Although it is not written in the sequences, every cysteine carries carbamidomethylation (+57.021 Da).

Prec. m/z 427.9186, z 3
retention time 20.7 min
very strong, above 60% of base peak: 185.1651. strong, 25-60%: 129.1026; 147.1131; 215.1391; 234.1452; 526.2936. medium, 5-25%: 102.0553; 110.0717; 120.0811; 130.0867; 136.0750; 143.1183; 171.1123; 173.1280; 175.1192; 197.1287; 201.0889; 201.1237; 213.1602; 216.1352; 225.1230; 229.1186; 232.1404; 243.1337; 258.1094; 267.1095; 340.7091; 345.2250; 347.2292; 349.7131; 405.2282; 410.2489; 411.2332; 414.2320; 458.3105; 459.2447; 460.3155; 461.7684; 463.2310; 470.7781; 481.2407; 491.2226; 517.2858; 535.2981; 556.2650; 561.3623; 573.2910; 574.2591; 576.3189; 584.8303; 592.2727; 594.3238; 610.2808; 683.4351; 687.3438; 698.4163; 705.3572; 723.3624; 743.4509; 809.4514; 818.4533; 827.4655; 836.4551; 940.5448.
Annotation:
m/z 147.1131: y1
m/z 234.1452: y2
m/z 347.2292: y3
m/z 460.3155: y4
m/z 561.3623: y5
m/z 698.4163: y6
m/z 349.7131: y6++
m/z 827.4655: y7
m/z 414.2320: y7++
m/z 940.5448: y8
m/z 470.7781: y8++
m/z 535.2981: y9++
m/z 584.8303: y10++
m/z 213.1602: b2
m/z 129.1026: y1-H2O
m/z 130.0867: y1-NH3
m/z 216.1352: y2-H2O
m/z 340.7091: y6-H2O++
m/z 809.4514: y7-H2O
m/z 405.2282: y7-H2O++
m/z 461.7684: y8-H2O++
m/z 526.2936: y9-H2O++
m/z 576.3189: y10-NH3++
m/z 185.1651: a2
m/z 173.1280: internal LS-CO
m/z 197.1287: internal TL-H2O
m/z 201.1237: internal LS
m/z 215.1391: internal TL
m/z 225.1230: internal EL-H2O
m/z 229.1186: internal VE
m/z 243.1337: internal EL
m/z 267.1095: internal EH
m/z 481.2407: internal LEHT
m/z 102.0553: E immonium
m/z 110.0717: H immonium
Top hit: LVELEHTLLSK - very strong, 99%
Mods: none
Calculated monoisotopic mass: 1280.7340 Da
Share of listed intensity explained: 71%
Bonds covered: 10 of 10
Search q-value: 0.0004
Species: Homo sapiens
Neutral mass: 1280.734 Da
Stretches of unproven order: none

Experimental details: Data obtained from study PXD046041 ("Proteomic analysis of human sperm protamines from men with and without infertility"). The sample was obtained from Homo sapiens. Conditions of this sample: material: sperm; extract: acid-extracted protamines, gel bands of protamine 1 and 2. Digestion was done with trypsin. Instrument: Orbitrap Fusion Lumos.